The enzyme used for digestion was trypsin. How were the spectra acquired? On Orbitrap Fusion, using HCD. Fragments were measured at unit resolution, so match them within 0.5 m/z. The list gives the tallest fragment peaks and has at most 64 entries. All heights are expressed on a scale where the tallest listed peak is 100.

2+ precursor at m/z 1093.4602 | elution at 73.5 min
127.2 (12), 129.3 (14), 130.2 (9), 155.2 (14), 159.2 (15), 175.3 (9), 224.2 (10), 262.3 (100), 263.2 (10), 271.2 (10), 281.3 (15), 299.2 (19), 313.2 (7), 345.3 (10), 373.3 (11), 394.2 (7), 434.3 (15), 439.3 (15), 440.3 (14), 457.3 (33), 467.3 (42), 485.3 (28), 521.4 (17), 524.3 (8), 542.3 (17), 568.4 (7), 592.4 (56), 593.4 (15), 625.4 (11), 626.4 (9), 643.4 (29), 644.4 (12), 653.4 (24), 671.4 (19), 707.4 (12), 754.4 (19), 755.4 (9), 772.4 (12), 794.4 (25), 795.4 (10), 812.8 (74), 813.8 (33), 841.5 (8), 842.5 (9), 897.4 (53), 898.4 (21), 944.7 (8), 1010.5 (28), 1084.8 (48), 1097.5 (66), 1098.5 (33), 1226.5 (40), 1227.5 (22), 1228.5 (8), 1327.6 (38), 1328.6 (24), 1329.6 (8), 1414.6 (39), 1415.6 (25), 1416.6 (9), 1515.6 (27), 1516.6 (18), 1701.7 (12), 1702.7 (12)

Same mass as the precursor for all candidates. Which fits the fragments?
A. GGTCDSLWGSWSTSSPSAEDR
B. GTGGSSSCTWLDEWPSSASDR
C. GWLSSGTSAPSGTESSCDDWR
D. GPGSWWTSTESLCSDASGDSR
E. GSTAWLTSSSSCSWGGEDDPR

D.

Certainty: 99%
Identified fragments: 127.2 a(2), 155.2 b(2), 159.2 imm(W), 175.3 y(1), 262.3 y(2), 271.2 a(4), 281.3 b(4)-18, 299.2 b(4), 434.3 y(4), 457.3 a(5), 467.3 b(5)-18, 485.3 b(5), 521.4 y(5), 592.4 y(6), 593.4 y(6) M+1, 643.4 a(6), 653.4 b(6)-18, 671.4 b(6), 707.4 y(7), 754.4 b(7)-18, 755.4 b(7)-18 M+1, 772.4 b(7), 794.4 y(8), 795.4 y(8) M+1, 841.5 b(8)-18, 897.4 y(9), 898.4 y(9) M+1, 944.7 y(17)^2, 1010.5 y(10), 1084.8 precursor-18^2, 1097.5 y(11), 1098.5 y(11) M+1, 1226.5 y(12), 1227.5 y(12) M+1, 1327.6 y(13), 1328.6 y(13) M+1, 1414.6 y(14), 1415.6 y(14) M+1, 1515.6 y(15), 1516.6 y(15) M+1, 1701.7 y(16), 1702.7 y(16) M+1